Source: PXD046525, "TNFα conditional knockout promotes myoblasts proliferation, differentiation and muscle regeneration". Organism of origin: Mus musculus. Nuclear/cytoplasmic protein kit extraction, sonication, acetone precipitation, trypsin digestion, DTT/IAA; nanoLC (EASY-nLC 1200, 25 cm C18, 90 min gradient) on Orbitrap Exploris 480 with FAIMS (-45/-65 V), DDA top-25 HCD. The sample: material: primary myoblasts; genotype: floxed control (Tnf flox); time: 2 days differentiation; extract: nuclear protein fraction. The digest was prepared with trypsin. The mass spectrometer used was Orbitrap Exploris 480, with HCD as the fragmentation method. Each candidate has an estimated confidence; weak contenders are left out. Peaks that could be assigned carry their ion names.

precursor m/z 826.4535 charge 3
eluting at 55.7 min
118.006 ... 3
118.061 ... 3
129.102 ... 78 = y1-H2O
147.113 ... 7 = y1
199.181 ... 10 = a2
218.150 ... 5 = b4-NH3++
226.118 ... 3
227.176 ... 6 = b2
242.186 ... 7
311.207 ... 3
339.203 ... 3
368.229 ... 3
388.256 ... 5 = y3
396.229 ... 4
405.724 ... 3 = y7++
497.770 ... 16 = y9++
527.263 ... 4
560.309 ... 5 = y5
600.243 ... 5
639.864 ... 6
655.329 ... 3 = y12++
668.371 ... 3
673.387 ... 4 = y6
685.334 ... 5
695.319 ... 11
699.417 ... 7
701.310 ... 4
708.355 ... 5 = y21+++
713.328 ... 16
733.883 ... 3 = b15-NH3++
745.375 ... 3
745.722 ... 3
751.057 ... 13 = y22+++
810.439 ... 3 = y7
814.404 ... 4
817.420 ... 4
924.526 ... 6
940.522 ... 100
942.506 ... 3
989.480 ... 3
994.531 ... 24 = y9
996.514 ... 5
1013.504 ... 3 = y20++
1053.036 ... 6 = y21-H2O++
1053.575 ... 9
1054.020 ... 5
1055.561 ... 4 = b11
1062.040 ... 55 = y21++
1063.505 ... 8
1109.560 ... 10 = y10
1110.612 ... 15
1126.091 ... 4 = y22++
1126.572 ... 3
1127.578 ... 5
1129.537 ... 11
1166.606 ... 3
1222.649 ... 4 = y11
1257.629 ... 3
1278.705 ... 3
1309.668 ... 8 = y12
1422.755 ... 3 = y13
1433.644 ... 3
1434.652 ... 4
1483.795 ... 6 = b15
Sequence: ILKPGTTESGALSLDPSHIGDLQK
Match confidence: 90%
Calculated mass: 2476.3173 Da; Explained intensity: 50%; Bonds covered: 13 of 23; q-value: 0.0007; Protein match: FMR1-interacting protein NUFIP2 (Nufip2, Q5F2E7); Residues: 577-600; Observed mass: 2476.339 Da; Order not fixed by the main ion series: G5-A11, P16-S17, G20-D21, L22-Q23